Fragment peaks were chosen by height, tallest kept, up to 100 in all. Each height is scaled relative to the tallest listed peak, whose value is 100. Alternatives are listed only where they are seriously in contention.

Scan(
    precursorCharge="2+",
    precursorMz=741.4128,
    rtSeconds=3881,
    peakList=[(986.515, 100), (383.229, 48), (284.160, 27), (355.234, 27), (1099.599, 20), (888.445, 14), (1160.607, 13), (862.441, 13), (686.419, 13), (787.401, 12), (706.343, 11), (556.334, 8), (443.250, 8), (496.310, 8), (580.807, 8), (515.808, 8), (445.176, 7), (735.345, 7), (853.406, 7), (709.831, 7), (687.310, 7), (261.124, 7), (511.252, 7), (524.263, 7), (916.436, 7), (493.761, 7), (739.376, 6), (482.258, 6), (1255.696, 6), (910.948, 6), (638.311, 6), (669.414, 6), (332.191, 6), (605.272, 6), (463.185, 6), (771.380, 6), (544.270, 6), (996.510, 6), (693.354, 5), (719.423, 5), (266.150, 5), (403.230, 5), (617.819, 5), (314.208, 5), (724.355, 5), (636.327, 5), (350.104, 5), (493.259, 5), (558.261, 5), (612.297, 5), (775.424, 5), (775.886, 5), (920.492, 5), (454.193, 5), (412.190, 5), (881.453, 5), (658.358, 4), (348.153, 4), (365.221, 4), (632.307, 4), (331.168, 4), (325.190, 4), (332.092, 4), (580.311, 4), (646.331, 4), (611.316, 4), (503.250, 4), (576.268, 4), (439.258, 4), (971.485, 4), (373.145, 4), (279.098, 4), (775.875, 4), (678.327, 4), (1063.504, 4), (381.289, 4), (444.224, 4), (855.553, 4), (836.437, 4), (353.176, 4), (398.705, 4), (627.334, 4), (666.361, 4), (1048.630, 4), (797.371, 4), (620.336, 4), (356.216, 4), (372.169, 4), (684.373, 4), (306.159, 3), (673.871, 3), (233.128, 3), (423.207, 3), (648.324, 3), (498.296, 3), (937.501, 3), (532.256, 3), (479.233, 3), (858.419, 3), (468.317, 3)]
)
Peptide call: [Acetyl]-LAGVIPNLADTVEK
Chance of being right: 0.40
Other contenders: none in contention
Explained peaks:
  986.52 y9
  383.23 b4
  284.16 b3
  355.23 a4
  1099.60 y10
  496.31 b5
  511.25 int. PNLAD
  493.76 y9++
  1255.70 y12
  266.15 b3-H2O
  612.30 int. PNLADT
  775.42 y7
  365.22 b4-H2O
  325.19 int. IPN
  468.32 a5

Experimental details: The sample is from Arabidopsis thaliana. Sample details: extract: IgG bead affinity purification, in-gel tryptic digest. The digestion used trypsin. The instrument used was maXis.